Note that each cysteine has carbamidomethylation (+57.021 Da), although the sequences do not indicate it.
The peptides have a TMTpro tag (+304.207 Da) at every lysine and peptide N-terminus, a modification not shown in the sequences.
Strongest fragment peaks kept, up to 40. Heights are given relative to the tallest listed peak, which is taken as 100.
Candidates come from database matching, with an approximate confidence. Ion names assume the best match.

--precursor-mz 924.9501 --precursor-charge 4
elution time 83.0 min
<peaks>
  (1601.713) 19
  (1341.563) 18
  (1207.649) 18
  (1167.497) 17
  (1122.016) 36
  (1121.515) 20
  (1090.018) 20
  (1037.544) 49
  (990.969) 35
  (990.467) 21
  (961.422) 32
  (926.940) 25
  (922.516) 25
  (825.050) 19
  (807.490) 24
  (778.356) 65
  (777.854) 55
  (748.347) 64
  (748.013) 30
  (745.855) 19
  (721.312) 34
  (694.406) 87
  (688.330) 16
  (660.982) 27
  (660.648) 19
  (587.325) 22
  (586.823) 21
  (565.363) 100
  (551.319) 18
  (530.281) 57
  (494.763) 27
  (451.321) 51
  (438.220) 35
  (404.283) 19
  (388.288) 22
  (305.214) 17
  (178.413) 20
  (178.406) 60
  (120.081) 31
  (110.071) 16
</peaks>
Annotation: H immonium 110.071, F immonium 120.081, whole tag 305.214, b1 404.283, y1 451.321, b2 551.319, y2 565.363, b14(3+) 660.648, b14(3+)+i 660.982, internal PTVQFD 688.330, y3 694.406, b9(2+) 721.312, b16(3+) 748.013, b16(3+)+i 748.347, b10(2+) 777.854, b10(2+)+i 778.356, y4 807.490, y5 922.516, b14(2+) 990.467, b14(2+)+i 990.969, y6 1037.544, b16(2+) 1121.515, b16(2+)+i 1122.016, b7 1167.497, y8 1207.649
Candidate sequences:
1) VM[Oxidation]PCEDDHHLPTVQFDFTGIDDLENK (almost certain)
Modifications: oxidation on M2; Precursor error: -0.5 ppm; Share of listed intensity explained: 68%; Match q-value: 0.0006; Protein match: Replication protein A 70 kDa DNA-binding subunit (RPA1, P27694); Protein positions: 286-311; Protein's organism: Homo sapiens; Neutral mass: 3695.771 Da; Peptide ends: one end was not made by the enzyme; Residues whose order the peaks leave open: P3-D7, P11-Q14, F15-D16, F17-T18, G19-I20

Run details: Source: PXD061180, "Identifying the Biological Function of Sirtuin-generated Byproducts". Organism of origin: Homo sapiens. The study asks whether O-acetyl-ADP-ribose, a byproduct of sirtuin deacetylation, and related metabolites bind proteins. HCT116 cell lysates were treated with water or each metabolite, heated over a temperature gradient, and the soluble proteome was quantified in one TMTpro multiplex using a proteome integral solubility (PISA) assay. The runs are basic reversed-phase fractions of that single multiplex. Sample details: strain: HCT116; material: cell lysate; extract: soluble fraction after 48-58 °C heat gradient; multiplexed treatments: water control, O-acetyl-ADP-ribose, ADP-ribose, nicotinamide, NAD, AMP (1 mM each). Proteins were subjected to digestion with trypsin. Fragmentation by HCD; spectra measured on Orbitrap Fusion Lumos.